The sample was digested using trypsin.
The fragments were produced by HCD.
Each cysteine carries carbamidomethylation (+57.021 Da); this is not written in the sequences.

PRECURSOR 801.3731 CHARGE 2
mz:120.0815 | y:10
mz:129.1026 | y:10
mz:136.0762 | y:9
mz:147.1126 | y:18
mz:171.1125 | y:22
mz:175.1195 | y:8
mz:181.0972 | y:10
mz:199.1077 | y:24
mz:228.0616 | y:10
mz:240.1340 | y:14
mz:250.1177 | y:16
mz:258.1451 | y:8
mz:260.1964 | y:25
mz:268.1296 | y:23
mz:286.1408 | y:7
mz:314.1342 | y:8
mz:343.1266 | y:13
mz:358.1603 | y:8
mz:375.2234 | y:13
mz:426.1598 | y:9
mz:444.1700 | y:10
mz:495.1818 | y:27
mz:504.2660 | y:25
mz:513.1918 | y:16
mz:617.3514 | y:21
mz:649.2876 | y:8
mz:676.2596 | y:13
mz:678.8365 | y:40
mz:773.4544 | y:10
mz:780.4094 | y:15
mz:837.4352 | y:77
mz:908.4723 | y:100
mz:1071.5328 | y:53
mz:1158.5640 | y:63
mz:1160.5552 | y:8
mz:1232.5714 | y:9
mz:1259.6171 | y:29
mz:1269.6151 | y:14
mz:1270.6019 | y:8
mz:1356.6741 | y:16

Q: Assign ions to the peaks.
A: 908.4723 -> y8; 837.4352 -> y7; 1158.5640 -> y10; 1071.5328 -> y9; 678.8365 -> y12(2+); 1259.6171 -> y11; 504.2660 -> y4; 260.1964 -> y2; 199.1077 -> int PT; 268.1296 -> int PTS-H2O; 171.1125 -> int PT-CO; 617.3514 -> y5; 147.1126 -> y1; 513.1918 -> b5-H2O; 1356.6741 -> y12; 780.4094 -> y6; 676.2596 -> b6-H2O; 375.2234 -> y3; 343.1266 -> b3; 129.1026 -> y1-H2O; 228.0616 -> b2-H2O; 181.0972 -> int PT-H2O; 444.1700 -> b4; 426.1598 -> b4-H2O; 136.0762 -> Imm-Y; 358.1603 -> int IED; 314.1342 -> int DPT; 286.1408 -> int PTS

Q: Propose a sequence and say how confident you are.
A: (carb)-SDPTSYAGYIEDLK (confidence 99%)